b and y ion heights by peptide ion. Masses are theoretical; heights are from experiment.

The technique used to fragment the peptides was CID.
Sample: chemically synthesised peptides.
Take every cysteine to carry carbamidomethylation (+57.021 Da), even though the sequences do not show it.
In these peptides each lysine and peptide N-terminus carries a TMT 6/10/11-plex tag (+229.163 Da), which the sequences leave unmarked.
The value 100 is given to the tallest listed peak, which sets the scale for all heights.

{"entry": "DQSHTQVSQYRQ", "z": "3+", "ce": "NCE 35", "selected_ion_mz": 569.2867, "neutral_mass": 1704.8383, "mass": [303.178, 341.169, 349.177, 505.257, 556.780, 560.288, 573.786, 594.299, 617.302, 620.810, 681.331, 697.347, 702.341, 780.400, 798.394, 908.458, 1009.506], "int": [2, 3, 2, 17, 1, 15, 2, 17, 1, 4, 100, 35, 4, 75, 6, 36, 22], "ann": ["y2", "y5(2+)", "b4(2+)", "y8(2+)", "b8(2+)", "b3", "y9(2+)", "y4", "y10(2+)", "b9(2+)", "y5", "b4", "b10(2+)", "y6", "b5", "y7", "y8"]}

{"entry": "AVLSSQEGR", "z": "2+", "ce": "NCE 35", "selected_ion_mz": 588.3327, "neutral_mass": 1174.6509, "mass": [175.119, 232.140, 301.207, 332.156, 361.183, 400.276, 438.233, 489.242, 513.360, 576.274, 600.392, 663.306, 687.424, 776.390, 815.482, 875.458, 944.525, 1001.547], "int": [4, 58, 46, 1, 4, 56, 2, 8, 57, 30, 30, 47, 18, 63, 33, 65, 100, 21], "ann": ["y1", "y2", "b1", "y6(2+)", "y3", "b2", "y8(2+)", "y4", "b3", "y5", "b4", "y6", "b5", "y7", "b6", "y8", "b7", "b8"]}

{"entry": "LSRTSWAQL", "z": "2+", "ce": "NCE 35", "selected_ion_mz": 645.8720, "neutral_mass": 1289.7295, "mass": [260.160, 343.254, 344.221, 387.737, 430.286, 480.777, 516.295, 580.325, 586.387, 604.309, 687.435, 774.467, 861.458, 948.490, 960.546, 1031.583, 1159.642], "int": [2, 4, 2, 3, 2, 5, 19, 100, 3, 1, 1, 2, 1, 9, 5, 12, 1], "ann": ["y2", "b1", "b4(2+)", "b5(2+)", "b2", "b6(2+)", "b7(2+)", "b8(2+)", "b3", "y5", "b4", "b5", "y7", "y8", "b6", "b7", "b8"]}

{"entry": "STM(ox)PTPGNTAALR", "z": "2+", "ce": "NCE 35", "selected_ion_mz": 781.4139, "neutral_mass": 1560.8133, "mass": [317.202, 418.250, 430.277, 565.285, 623.316, 662.338, 763.386, 799.442, 997.543, 1144.578, 1245.626, 1274.625, 1387.709], "int": [12, 19, 6, 38, 12, 12, 100, 44, 81, 12, 12, 6, 19], "ann": ["b1", "b2", "y4", "b3", "y12(2+)", "b4", "b5", "y8", "y10", "y11", "y12", "b11", "b12"]}